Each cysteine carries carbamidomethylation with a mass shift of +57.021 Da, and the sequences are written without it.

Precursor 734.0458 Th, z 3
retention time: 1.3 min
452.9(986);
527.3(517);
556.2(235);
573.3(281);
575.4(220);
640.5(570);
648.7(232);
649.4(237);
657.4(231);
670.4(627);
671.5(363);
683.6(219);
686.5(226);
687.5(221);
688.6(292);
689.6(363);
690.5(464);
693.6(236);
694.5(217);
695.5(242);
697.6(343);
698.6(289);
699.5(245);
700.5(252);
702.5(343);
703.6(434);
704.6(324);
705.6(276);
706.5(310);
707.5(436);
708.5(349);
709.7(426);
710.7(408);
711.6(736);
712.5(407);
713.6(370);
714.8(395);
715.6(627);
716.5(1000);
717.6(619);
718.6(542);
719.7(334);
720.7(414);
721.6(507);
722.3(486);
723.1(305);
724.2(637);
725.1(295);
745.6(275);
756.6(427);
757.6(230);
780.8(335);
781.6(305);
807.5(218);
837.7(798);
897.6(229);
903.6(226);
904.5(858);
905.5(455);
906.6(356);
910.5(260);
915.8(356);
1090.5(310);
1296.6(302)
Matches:
  GEAIGVIAAQSIGEPGTQ[+0.9840]LTMR (prob. 0.85)
  other (prob. 0.15)
PTMs: deamidation on Q18
Chemical formula: C93H158N26O33S
Share of listed intensity explained: 33%
Bonds covered: 10 of 21
Peaks accounted for:
452.9(986) [?];
527.3(517) [b6];
556.2(235) [b12++];
573.3(281) [?];
575.4(220) [b13-H2O++];
640.5(570) [b7];
648.7(232) [?];
649.4(237) [y5];
657.4(231) [?];
670.4(627) [?];
671.5(363) [?];
683.6(219) [?];
686.5(226) [?];
687.5(221) [?];
688.6(292) [b15-H2O++];
689.6(363) [?];
690.5(464) [?];
693.6(236) [b8-H2O];
694.5(217) [?];
695.5(242) [?];
697.6(343) [b15++];
698.6(289) [?];
699.5(245) [?];
700.5(252) [?];
702.5(343) [?];
703.6(434) [?];
704.6(324) [?];
705.6(276) [?];
706.5(310) [?];
707.5(436) [?];
708.5(349) [?];
709.7(426) [?];
710.7(408) [?];
711.6(736) [b8];
712.5(407) [b8 isotope];
713.6(370) [?];
714.8(395) [?];
715.6(627) [?];
716.5(1000) [?];
717.6(619) [?];
718.6(542) [?];
719.7(334) [?];
720.7(414) [?];
721.6(507) [?];
722.3(486) [?];
723.1(305) [?];
724.2(637) [?];
725.1(295) [?];
745.6(275) [y14++];
756.6(427) [?];
757.6(230) [?];
780.8(335) [y15++];
781.6(305) [?];
807.5(218) [y7];
837.7(798) [y16++];
897.6(229) [b19++];
903.6(226) [?];
904.5(858) [y8];
905.5(455) [y8 isotope];
906.6(356) [?];
910.5(260) [b10];
915.8(356) [y18++];
1090.5(310) [y10];
1296.6(302) [b14]

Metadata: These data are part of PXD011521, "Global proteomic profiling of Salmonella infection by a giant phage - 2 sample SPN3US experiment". Digestion enzyme: trypsin. The mass spectrometer used for acquisition was LTQ Orbitrap Velos. Fragment tolerance: 0.5 m/z.